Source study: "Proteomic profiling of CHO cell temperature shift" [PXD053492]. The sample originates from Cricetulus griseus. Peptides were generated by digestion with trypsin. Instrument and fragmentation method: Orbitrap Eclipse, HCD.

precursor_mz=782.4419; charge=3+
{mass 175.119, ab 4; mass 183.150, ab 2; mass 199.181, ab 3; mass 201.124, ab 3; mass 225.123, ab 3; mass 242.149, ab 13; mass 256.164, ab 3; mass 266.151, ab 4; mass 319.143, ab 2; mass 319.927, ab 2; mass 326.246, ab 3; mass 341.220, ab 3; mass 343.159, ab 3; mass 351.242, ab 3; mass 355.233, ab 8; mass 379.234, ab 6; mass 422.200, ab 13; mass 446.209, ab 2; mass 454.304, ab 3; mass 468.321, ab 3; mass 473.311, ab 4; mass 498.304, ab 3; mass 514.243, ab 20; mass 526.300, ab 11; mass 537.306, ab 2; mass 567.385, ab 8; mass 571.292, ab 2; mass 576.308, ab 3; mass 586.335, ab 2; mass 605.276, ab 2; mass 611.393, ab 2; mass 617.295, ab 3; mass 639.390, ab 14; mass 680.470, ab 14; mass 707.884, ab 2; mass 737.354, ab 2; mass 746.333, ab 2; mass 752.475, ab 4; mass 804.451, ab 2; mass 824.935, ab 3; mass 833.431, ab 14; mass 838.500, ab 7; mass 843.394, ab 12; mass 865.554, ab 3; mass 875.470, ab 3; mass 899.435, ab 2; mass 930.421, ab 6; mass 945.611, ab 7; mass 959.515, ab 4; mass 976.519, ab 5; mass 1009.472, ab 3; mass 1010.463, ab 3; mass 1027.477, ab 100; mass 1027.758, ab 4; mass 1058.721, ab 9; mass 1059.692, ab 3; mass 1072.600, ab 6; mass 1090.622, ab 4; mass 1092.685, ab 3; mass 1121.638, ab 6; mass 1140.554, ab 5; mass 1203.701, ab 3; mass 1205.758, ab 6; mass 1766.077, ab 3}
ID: LQLVLLPPALFIPSPENEAQR
Probability correct: 0.99
Modified residues: none; Precursor mass error: -4.9 ppm; Backbone bonds with an ion: 13 of 20; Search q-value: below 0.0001; Order not fixed by the main ion series: L1-Q2, P7-A9, L10-F11, N17-Q20
Ion assignments: 175.12: y1, 225.12: b2-NH3, 242.15: b2, 266.15: int(PPA), 341.22: int(QLV), 355.23: b3, 379.23: int(LPPA), 422.20: y7(2+), 454.30: b4, 514.24: y9(2+), 526.30: int(PPALF), 567.39: b5, 617.30: y5, 680.47: b6, 746.33: y6, 833.43: y15(2+), 843.39: y7, 930.42: y8, 945.61: b9, 1009.47: y9-H2O, 1027.48: y9, 1140.55: y10, 1205.76: b11